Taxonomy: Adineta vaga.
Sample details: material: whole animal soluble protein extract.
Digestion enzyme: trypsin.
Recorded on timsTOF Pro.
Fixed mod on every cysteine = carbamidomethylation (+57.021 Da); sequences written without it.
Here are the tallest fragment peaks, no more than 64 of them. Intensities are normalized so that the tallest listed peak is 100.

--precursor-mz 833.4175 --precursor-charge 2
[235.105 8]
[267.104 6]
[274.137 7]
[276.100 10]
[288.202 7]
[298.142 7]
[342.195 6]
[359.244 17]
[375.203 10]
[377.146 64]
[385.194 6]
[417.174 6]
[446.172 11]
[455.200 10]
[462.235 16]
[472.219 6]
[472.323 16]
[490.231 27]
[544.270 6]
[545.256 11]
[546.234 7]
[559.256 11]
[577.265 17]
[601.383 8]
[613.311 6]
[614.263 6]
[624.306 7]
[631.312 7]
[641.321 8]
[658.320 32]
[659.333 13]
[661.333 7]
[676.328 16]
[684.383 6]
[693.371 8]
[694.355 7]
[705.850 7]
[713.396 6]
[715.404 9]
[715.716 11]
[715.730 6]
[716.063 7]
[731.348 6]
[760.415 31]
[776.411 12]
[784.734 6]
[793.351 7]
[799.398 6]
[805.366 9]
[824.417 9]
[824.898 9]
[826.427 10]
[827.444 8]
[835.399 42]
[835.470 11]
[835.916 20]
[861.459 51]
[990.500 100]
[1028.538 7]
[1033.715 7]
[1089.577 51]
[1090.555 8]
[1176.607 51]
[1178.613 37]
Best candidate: DFNLSVETCQIAIR - 99%
Calculated mass: 1664.8192 Da | Precursor mass error: +0.7 ppm | Stretches of unproven order: D1-N3, C9-Q10, I13-R14
Explained peaks:
y_8+	990.500
b_3+	377.146
y_7+	861.459
y_10+	1176.607
y_9+	1089.577
b_6-H2O+	658.320
y_6+	760.415
b_4+	490.231
y_3+	359.244
b_5+	577.265
a_4+	462.235
y_4+	472.323
b_6+	676.328
b_5-H2O+	559.256
FNL internal	375.203
b_7+	805.366
precursor-H2O++	824.417
precursor-NH3++	824.898
a_2+	235.105
y_12-H2O++	693.371
y_2+	288.202
b_4-H2O+	472.219